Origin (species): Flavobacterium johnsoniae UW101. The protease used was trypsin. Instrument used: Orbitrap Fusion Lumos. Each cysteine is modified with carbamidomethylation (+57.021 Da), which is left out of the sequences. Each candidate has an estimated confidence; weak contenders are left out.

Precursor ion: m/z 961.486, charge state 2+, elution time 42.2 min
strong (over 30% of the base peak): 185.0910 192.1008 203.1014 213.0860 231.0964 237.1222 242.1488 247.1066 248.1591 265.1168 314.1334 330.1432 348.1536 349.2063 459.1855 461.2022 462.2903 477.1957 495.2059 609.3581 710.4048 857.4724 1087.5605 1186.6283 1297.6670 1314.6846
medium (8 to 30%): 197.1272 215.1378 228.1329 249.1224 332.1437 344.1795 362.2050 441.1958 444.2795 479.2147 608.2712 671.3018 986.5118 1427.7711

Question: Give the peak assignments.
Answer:
ion	m/z
y2	248.16
y3	349.21
y4	462.29
y5	609.36
y6	710.40
y7	857.47
y8	986.51
y9	1087.56
y10	1186.63
y11	1314.68
y12	1427.77
b2	265.12
b4	495.21
y4-18	444.28
y11-17	1297.67
b2-18	247.11
b3-18	348.15
b4-18	477.20
a2	237.12
int TT-18	185.09
int LT-18	197.13
int TT	203.10
int TE-18	213.09
int LT	215.14
int QV	228.13
int TE	231.10
int IQ	242.15
int FT	249.12
int TTE-18	314.13
int TTE	332.14
int TEI	344.18
int TFL	362.21
int TEFT	479.21

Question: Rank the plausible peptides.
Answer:
#1 YTTEIQVTEFTFLTTK (99%)

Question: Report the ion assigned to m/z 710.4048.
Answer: At m/z 710.4048 the ion is y6, which denotes the last 6 residues (TFLTTK), charge 1+.

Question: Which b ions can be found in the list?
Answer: b2 and b4.

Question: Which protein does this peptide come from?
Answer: Single-stranded DNA-binding protein (Fjoh_1538, A5FJQ5), residues 97 to 112.

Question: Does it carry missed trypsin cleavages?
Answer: No site was missed.